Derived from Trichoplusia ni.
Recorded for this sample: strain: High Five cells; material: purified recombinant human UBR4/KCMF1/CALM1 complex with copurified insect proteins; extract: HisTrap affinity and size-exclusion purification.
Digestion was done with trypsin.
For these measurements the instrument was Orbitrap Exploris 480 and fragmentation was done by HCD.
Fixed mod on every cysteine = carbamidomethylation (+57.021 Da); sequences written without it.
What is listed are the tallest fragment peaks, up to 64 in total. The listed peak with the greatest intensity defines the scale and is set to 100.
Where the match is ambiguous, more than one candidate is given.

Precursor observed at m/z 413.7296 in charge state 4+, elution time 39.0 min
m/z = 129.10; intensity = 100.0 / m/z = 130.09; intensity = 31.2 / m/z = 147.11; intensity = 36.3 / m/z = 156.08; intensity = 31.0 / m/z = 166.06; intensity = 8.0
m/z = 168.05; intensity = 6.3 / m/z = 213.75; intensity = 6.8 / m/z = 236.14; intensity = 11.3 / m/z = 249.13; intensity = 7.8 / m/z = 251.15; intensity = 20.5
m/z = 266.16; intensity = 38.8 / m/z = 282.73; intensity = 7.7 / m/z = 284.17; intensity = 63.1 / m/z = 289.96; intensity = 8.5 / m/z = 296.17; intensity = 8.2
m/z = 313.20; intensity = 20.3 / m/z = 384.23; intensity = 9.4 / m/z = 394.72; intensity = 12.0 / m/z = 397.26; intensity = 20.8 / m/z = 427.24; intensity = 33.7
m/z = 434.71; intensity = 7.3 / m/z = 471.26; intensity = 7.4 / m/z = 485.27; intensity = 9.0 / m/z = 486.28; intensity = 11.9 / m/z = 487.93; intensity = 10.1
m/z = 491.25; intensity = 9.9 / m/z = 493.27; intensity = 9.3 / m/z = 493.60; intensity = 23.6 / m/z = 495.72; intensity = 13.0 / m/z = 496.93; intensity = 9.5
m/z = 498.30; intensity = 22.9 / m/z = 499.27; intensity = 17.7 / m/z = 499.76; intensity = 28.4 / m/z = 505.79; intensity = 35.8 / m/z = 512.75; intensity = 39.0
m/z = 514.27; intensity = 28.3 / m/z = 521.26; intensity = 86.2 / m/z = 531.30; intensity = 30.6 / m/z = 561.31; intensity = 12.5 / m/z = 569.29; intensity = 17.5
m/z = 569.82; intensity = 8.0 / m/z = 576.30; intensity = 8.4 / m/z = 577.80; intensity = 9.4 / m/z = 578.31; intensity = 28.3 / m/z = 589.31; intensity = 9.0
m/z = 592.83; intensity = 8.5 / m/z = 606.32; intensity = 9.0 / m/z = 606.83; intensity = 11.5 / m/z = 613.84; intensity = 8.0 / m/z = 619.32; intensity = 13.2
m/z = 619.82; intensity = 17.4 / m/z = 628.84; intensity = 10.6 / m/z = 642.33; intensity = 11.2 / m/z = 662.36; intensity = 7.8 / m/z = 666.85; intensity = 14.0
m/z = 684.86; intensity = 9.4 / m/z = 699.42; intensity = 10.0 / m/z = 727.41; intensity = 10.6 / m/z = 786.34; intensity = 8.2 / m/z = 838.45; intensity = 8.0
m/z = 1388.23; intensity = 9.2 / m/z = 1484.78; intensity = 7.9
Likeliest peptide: [Carbamyl]-LRNSQQRDLTLHK (probable)
Modifications: carbamylation on the N-terminus
Calculated mass: 1650.8914 Da
Mass error: -1.3 ppm
Matched intensity: 61%
Cleavages seen: 10 of 12
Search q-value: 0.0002
Observed mass: 1650.889 Da
Order not fixed by the main ion series: Q6-D8
Peak annotations: 129.10 is a1; 521.26 is b8^2; 284.17 is y2; 512.75 is b8-NH3^2; 266.16 is y2-H2O; 147.11 is y1; 505.79 is y8^2; 427.24 is b3; 130.09 is y1-NH3; 514.27 is b4; 498.30 is y4; 397.26 is y3; 251.15 is internal-LH; 313.20 is b2; 499.27 is y12^3; 569.29 is b9-NH3^2; 619.82 is b10-NH3^2; 619.32 is b10-H2O^2; 561.31 is y9-NH3^2; 486.28 is a4; 642.33 is b5; 577.80 is b9^2; 296.17 is b2-NH3; 569.82 is y9^2